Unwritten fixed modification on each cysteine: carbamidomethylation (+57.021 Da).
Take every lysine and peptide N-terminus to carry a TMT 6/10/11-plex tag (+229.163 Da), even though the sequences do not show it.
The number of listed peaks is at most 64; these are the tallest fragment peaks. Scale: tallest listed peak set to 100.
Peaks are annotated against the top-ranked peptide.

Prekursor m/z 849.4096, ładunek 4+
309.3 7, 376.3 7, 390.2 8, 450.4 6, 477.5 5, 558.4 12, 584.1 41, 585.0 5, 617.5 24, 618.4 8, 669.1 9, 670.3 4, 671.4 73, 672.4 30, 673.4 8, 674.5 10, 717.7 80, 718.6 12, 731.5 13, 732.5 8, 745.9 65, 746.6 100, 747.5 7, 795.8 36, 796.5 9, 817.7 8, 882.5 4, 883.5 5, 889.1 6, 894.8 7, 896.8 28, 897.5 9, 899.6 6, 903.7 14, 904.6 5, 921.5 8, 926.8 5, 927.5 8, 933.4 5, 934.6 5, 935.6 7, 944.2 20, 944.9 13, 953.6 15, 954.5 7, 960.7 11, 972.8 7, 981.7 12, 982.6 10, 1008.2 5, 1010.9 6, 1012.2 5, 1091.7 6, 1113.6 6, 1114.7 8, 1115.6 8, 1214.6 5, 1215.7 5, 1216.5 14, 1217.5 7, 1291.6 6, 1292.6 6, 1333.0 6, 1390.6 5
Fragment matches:
309.3	y(4)++
376.3	y(1)+
390.2	b(1)+
450.4	y(8)++
558.4	b(3)+
584.1	y(11)++
617.5	y(4)+
618.4	y(4)+ M+1
669.1	y(13)++
671.4	b(4)+
672.4	b(4)+ M+1
674.5	y(5)+
717.7	y(14)++
731.5	y(6)+
745.9	y(15)++
795.8	y(16)++
896.8	y(18)++
899.6	y(8)+
903.7	b(14)++
935.6	b(7)-H2O+
944.2	b(15)-H2O++
953.6	b(7)+
954.5	b(7)+ M+1
960.7	y(19)++
981.7	b(16)++
1113.6	b(8)+
1214.6	b(9)+
1215.7	b(9)+ M+1
Top hit: CPALPNACTCTQDSVGPP[+15.9949]GPP[+15.9949]GPAGGP[+15.9949]GAK
Certainty: 0.60
Measured neutral mass: 3393.609 Da

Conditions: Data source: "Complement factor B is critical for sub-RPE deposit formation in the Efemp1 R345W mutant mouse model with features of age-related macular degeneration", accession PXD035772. The sample was taken from Mus musculus. Digest: trypsin. Precursors were fragmented using CID; instrument: Orbitrap Fusion Lumos. Fragment masses are of low resolution, good to about 0.5 m/z.